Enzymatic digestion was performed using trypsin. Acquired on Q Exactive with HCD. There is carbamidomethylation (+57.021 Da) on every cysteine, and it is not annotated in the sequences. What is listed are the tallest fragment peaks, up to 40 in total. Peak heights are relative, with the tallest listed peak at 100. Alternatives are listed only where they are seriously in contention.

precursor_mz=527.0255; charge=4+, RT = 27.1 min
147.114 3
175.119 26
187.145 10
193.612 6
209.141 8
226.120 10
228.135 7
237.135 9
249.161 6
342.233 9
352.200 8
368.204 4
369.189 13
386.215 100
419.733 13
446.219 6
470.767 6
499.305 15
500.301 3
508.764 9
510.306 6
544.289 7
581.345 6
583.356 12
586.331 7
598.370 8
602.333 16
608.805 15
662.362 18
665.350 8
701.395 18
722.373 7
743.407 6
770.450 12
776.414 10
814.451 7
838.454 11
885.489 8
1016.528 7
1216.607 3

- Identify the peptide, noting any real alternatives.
  TREKVEAAMAELNYIPNR
Confidence: 99%

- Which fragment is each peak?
  175.119: y1
193.612: y3²⁺
228.135: internal-LN
368.204: y3-H2O
369.189: b3-H2O
386.215: y3
499.305: y4
508.764: b9²⁺
544.289: b10²⁺
608.805: b11²⁺
662.362: y5
665.350: b12²⁺
722.373: b13²⁺
743.407: b6
776.414: y6
814.451: b7
885.489: b8
1016.528: b9
1216.607: b11

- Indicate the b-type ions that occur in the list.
  b6, b7, b8, b9, b10, b11, b12 and b13.

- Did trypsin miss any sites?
  The chain stayed uncut after R2 and K4, which makes 2.

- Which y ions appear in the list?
  y1, y3, y4, y5 and y6.

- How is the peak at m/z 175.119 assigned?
  mz=175.119; ion=y1; description=the last residue (R), charge 1+